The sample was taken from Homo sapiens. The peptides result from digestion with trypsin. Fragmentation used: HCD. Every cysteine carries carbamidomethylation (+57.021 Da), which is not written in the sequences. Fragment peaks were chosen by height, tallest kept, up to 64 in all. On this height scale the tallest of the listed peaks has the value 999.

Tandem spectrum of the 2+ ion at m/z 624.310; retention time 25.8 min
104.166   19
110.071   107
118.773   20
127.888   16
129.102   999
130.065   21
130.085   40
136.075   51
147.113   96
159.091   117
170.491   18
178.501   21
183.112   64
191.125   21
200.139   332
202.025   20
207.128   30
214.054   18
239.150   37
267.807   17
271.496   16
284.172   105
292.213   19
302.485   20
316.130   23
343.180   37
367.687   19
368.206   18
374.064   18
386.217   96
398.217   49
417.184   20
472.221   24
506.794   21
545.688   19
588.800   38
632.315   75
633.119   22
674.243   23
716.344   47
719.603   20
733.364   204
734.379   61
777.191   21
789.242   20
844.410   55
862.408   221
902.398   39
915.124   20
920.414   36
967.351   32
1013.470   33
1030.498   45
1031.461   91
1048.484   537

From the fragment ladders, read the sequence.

Precursor (2+) at m/z 624.310: neutral mass 1246.605 Da.

y series, C-terminal residue first, counted from water plus a proton (19.018):
y1 147.113: +128.095 = K
y2 284.172: +137.059 = H
y3 398.217: +114.045 = N
y5 632.315: +234.098 = maybe A + Y, or F + S, or H + P; order not shown
y6 733.364: +101.049 = T
y7 862.408: +129.044 = E
y8 1048.484: +186.076 = W
The whole peptide (MH+) lies 199.13 above the last y ion, matching maybe A + K; order not shown

b series | from N-terminus | start H+ (1.007):
b2 200.139: +199.132 = maybe A + K; order not shown
b3 386.217: +186.078 = W

What the steps support is [199.132]WET[234.098]NHK; they leave the rest open.

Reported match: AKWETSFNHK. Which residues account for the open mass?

AK accounts for the 199.132 gap (calc. 199.132).
SF accounts for the 234.098 gap (calc. 234.100).
Peptide mass: 1246.609 Da (calculated).

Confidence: high, 99%
Annotation: 147.11: y1 | 284.17: y2 | 398.22: y3 | 632.32: y5 | 733.36: y6 | 862.41: y7 | 1048.48: y8 | 588.80: y9++ | 200.14: b2 | 386.22: b3 | 129.10: y1-H2O | 130.09: y1-NH3 | 716.34: y6-NH3 | 1031.46: y8-NH3 | 183.11: b2-NH3 | 368.21: b3-H2O | 316.13: int. WE | 110.07: Imm-H | 159.09: Imm-W